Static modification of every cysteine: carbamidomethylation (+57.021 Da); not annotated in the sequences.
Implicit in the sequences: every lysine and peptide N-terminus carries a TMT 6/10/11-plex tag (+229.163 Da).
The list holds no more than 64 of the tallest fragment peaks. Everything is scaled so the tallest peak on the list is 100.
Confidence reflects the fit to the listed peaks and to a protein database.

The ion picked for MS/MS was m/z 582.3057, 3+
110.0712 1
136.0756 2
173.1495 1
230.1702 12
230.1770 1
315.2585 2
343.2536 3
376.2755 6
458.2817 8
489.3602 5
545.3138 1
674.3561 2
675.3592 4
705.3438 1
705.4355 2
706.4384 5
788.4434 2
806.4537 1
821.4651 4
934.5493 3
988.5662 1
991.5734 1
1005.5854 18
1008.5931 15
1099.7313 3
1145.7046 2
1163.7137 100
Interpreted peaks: 230.1702 intact tag; 376.2755 y1; 136.0756 imm(Y); 705.3438 b4
Call: M(+15.99)AQELYMEQK
ID confidence: tentative

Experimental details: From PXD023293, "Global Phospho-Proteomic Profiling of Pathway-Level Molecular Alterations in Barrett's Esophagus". Sample source (organism): Homo sapiens. The sample was digested using trypsin. Analysis was carried out on Q Exactive HF-X. Fragments with a clear isotope pattern were recalculated as singly charged ions.